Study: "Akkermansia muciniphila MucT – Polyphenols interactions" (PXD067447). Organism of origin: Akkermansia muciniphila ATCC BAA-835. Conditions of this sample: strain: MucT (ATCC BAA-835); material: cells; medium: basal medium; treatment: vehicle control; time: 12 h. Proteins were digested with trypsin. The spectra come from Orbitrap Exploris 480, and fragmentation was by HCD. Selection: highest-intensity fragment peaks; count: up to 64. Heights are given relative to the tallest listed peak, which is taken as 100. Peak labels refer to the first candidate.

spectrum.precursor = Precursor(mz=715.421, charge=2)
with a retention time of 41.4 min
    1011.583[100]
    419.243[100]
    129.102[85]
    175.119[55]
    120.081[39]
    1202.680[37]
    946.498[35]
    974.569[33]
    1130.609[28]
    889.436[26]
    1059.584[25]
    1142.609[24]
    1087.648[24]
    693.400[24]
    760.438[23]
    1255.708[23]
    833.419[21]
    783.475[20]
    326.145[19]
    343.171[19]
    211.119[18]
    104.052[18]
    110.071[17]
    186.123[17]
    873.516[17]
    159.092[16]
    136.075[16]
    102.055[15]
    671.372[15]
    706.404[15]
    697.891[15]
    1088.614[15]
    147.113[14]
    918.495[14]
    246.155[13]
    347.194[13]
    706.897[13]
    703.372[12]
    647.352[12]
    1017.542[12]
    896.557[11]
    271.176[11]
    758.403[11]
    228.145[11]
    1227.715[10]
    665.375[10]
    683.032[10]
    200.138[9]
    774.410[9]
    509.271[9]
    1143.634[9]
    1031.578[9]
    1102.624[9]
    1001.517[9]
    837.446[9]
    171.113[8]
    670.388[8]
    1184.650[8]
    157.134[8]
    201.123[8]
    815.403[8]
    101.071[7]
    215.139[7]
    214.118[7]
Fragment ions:
- 175.119: y(1) +R
- 419.243: y(3) +MI
- 647.352: y(5) +ID
- 760.438: y(6) +L
- 873.516: y(7) +I
- 974.569: y(8) +T
- 1087.648: y(9) +I
- 1202.680: y(10) +D
- 228.145: b(2) +AR
- 343.171: b(3) +D
- 670.388: b(6) +ITI
- 783.475: b(7) +L
- 896.557: b(8) +I
- 1011.583: b(9) +D
- 1255.708: b(11) +MI
- 271.176: y(2)-NH3
- 211.119: b(2)-NH3
- 326.145: b(3)-NH3
- 1227.715: a(11)
- 706.404: p-H2O^2
- 706.897: p-NH3^2
- 215.139: int. IT
- 104.052: Imm-M
Putative peptide: ARDITILIDMIR
Confidence in the match: 90%
PTMs: none | Chemical formula: C62H112N18O18S | Matched intensity: 47% | Cleavages seen: 9 of 11 | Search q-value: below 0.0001 | Protein match: Multifunctional fusion protein (murB, B2UPW2) | Protein positions: 729-740 | Neutral mass: 1428.827 Da | Stretches of unproven order: A1-R2, M10-I11
Looks chimeric with: LAERFESLLAKADAWVAEK [z=3] - y(1) 147.113, y(3) 347.194, y(6) 703.372, b(7) 833.419, y(8) 889.436, b(8) 946.498, y(9) 1017.542, b(9) 1059.584